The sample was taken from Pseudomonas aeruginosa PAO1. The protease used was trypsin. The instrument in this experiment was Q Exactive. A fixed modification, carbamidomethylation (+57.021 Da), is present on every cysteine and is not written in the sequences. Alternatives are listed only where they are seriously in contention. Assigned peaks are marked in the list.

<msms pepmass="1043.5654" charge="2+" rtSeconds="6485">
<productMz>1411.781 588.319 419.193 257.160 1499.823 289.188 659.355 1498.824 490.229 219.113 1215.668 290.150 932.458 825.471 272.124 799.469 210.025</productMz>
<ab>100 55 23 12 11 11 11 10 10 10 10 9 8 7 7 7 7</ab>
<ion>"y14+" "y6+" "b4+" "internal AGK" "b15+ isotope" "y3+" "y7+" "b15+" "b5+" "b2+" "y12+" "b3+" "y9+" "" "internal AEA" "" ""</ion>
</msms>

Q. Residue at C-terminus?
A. K = lysine.

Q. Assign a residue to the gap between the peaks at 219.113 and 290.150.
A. The gap equals 71.037 and corresponds to alanine (A), which has a residue mass of 71.037.

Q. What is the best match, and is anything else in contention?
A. AFAEAGKPVGLICIAPAMAAK
Probability: 0.99
Close rivals: -